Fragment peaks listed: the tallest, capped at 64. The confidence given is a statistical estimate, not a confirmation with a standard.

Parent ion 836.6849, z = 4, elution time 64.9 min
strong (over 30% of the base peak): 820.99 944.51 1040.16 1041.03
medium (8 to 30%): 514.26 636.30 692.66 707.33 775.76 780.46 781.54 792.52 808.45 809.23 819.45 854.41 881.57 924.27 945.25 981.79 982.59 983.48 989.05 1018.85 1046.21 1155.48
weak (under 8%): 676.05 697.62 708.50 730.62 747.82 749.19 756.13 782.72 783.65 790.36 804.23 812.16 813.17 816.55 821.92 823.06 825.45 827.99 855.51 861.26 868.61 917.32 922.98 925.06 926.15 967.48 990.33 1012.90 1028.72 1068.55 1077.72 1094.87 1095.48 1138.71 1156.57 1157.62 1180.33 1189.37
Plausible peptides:
1. LLGDDPKEEEKLESHLQNLSTLM(+15.99)APTYKK: almost certain, 99%
Calculated mass: 3342.7017 Da; Matched intensity: 43%; Bonds covered: 13 of 28; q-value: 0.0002; Taxon: Homo sapiens; Observed mass: 3342.710 Da; Order taken from the database: G3-D4, P6-L12, H15-N18, P25-K29
Ions assigned: 636.30 [y5], 707.33 [y6 +A], 854.41 [y7 +M(+15.99)], 967.48 [y8 +L], 1068.55 [y9 +T], 1155.48 [y10 +S], 924.27 [y16²⁺], 989.05 [y17²⁺ +E], 944.51 [y24³⁺], 982.59 [y25³⁺ +D], 1040.16 [y27³⁺ +GD], 514.26 [b5], 792.52 [b14²⁺], 692.66 [b18³⁺], 708.50 [y6 iso1], 855.51 [y7 iso1], 1156.57 [y10 iso1]

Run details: enzyme=trypsin. The instrument was LTQ Orbitrap Elite, and the fragmentation method was CID. The fragment scans are low resolution (about ±0.5 m/z).